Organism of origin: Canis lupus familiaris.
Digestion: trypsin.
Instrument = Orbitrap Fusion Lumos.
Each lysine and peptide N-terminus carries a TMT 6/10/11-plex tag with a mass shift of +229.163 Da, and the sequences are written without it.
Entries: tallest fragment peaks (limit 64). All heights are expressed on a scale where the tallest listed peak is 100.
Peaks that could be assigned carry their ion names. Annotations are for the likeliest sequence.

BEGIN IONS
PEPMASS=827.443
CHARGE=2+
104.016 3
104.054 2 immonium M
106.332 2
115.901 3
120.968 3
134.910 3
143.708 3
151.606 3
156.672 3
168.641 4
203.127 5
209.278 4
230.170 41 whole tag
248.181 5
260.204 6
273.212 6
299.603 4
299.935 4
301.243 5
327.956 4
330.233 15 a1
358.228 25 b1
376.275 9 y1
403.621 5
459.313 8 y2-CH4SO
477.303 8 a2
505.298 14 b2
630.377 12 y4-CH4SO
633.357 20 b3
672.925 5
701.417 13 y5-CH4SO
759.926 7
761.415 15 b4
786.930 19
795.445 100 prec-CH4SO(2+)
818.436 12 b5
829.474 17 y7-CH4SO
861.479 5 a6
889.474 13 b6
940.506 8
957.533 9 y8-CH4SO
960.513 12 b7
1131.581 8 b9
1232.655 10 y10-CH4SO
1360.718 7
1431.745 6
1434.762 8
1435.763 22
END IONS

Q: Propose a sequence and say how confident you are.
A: QFQQGAAGNM(ox)K
Estimated confidence: 0.99